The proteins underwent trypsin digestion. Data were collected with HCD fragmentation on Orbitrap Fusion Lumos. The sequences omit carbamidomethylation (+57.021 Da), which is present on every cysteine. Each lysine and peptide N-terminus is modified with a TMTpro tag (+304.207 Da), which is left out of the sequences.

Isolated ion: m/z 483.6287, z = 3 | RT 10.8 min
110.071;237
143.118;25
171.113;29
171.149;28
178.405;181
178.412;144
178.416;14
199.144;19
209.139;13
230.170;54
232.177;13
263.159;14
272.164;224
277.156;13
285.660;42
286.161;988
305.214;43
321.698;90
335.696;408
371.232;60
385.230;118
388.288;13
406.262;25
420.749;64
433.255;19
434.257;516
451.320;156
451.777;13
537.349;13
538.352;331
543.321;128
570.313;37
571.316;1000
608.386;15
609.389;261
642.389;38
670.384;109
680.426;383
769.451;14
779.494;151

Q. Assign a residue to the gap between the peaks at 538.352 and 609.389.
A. The gap is 71.037, which matches alanine (A), residue mass 71.037.

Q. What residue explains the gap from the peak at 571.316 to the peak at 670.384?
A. A gap of 99.068 fits valine (V), residue mass 99.068.

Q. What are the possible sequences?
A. EHVVAASK
Certainty: 99%
Lower-ranked matches: nothing close

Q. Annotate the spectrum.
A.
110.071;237 [H immonium]
143.118;25 [internal-VA-CO]
171.113;29 [internal-VA]
171.149;28 [internal-VV-CO]
178.405;181 [?]
178.412;144 [?]
178.416;14 [?]
199.144;19 [internal-VV]
209.139;13 [?]
230.170;54 [?]
232.177;13 [?]
263.159;14 [?]
272.164;224 [?]
277.156;13 [b2-H2O++]
285.660;42 [?]
286.161;988 [b2++]
305.214;43 [tag ion]
321.698;90 [?]
335.696;408 [b3++]
371.232;60 [?]
385.230;118 [b4++]
388.288;13 [?]
406.262;25 [a1]
420.749;64 [b5++]
433.255;19 [?]
434.257;516 [b1]
451.320;156 [y1]
451.777;13 [?]
537.349;13 [?]
538.352;331 [y2]
543.321;128 [a2]
570.313;37 [?]
571.316;1000 [b2]
608.386;15 [?]
609.389;261 [y3]
642.389;38 [a3]
670.384;109 [b3]
680.426;383 [y4]
769.451;14 [b4]
779.494;151 [y5]

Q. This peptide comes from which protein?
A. Eukaryotic translation initiation factor 3 subunit C-like protein (EIF3CL, B5ME19), residues 736 to 743 (shared; other genes: 1).